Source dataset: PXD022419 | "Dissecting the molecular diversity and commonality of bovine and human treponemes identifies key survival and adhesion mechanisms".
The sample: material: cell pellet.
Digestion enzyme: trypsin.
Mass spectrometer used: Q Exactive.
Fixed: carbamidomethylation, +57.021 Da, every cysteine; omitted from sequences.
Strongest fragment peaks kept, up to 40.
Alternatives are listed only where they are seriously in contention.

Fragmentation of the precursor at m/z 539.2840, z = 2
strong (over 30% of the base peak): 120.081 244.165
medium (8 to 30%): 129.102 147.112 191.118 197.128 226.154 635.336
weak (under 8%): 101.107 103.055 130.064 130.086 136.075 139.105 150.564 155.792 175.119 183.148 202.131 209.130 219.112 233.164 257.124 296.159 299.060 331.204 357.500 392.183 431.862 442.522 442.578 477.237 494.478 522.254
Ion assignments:
101.107 → imm(K)
120.081 → imm(F)
129.102 → y1-H2O
130.086 → y1-NH3
136.075 → imm(Y)
147.112 → y1
191.118 → int(AF-CO)
197.128 → a2
219.112 → int(AF)
226.154 → y2-H2O
244.165 → y2
296.159 → b3
392.183 → int(LYD)
522.254 → y4
635.336 → y5
Best hit: [Gln->pyro-Glu]-QIAFLYDPK
P(correct): 0.99
PTMs: cyclisation to pyroglutamate on the N-terminus; Error: -0.7 ppm; Intensity explained: 88%; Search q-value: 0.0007; Residues whose order the peaks leave open: Q1-A3, Y6-D7